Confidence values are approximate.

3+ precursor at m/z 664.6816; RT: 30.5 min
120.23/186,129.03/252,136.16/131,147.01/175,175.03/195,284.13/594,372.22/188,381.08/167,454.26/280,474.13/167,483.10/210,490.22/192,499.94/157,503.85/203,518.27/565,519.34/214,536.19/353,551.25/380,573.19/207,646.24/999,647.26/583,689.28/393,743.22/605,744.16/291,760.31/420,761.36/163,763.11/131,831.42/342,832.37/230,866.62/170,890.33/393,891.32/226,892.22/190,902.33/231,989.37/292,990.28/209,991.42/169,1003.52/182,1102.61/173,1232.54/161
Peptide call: REETNLFLSAAASQGNKR
Match confidence: very high
Modifications: none
Elemental formula: C83H138N28O29
Intensity explained: 46%
Backbone bonds with an ion: 9 of 17
Measured neutral mass: 1991.023 Da
Order not shown by the fragments: R1-L6, S13-Q14, G15-K17
Ions assigned:
120.23/186 <none>,129.03/252 <a1>,136.16/131 <none>,147.01/175 <none>,175.03/195 <y1>,284.13/594 <none>,372.22/188 <b6^2+>,381.08/167 <y7^2+>,454.26/280 <none>,474.13/167 <y4>,483.10/210 <none>,490.22/192 <none>,499.94/157 <none>,503.85/203 <none>,518.27/565 <none>,519.34/214 <none>,536.19/353 <none>,551.25/380 <none>,573.19/207 <none>,646.24/999 <none>,647.26/583 <none>,689.28/393 <y6>,743.22/605 <b6>,744.16/291 <b6 isotope>,760.31/420 <y7>,761.36/163 <y7 isotope>,763.11/131 <none>,831.42/342 <y8>,832.37/230 <y8 isotope>,866.62/170 <none>,890.33/393 <b7>,891.32/226 <b7 isotope>,892.22/190 <none>,902.33/231 <y9>,989.37/292 <y10>,990.28/209 <y10 isotope>,991.42/169 <none>,1003.52/182 <b8>,1102.61/173 <y11>,1232.54/161 <b11>

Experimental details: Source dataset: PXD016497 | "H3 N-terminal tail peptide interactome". The sample was taken from Xenopus laevis. Recorded for this sample: material: egg extract; extract: biotinylated H3.3 N-terminal tail peptide pull-down, streptavidin beads. Enzymatic digestion was performed using trypsin. These are HCD spectra acquired on Orbitrap Fusion. MS2 resolution: low (0.5 m/z tolerance).